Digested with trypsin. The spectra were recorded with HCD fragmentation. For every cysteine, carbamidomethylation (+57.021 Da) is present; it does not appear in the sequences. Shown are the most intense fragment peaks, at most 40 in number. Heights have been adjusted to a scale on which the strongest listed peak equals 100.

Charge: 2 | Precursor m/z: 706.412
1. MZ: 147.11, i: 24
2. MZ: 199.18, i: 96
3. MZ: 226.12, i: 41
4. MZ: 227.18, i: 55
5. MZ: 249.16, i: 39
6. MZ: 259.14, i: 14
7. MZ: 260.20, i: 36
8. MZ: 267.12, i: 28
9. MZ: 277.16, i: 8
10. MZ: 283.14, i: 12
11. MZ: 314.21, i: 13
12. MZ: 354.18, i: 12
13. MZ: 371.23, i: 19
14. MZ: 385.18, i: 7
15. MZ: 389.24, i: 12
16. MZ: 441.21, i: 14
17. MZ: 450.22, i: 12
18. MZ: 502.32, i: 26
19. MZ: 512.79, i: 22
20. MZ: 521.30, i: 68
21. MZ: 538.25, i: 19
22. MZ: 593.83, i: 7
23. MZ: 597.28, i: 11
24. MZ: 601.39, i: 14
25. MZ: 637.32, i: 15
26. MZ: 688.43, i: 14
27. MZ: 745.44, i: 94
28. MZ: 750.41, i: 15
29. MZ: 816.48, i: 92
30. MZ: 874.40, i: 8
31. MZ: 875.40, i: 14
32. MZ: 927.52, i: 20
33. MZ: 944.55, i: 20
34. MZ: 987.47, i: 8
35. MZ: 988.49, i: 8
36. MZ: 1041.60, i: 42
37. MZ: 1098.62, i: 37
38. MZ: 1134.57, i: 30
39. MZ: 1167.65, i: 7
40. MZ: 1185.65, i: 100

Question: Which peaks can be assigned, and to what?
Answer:
y1 +K 147.11
y2 +L 260.20
y3 +E 389.24
y4 +L 502.32
y5 +V 601.39
y6 +S 688.43
y7 +G 745.44
y8 +A 816.48
y9 +Q 944.55
y10 +P 1041.60
y10^2 521.30
y11 +G 1098.62
y12 +S 1185.65
b2 +IL 227.18
b3 +S 314.21
b4 +G 371.23
y9-NH3 927.52
y10-NH3^2 512.79
y12-H2O 1167.65
a2 199.18
PQ internal 226.12
GPQ internal 283.14
GPQA internal 354.18
PQAGS internal 441.21

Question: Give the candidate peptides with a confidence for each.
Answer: ILSGPQAGSVLELK, probability 99%

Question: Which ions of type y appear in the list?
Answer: y1, y2, y3, y4, y5, y6, y7, y8, y9, y10, y11 and y12.

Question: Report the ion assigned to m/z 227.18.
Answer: m/z 227.18 is identified as b2, representing the first 2 residues (IL), charge 1+.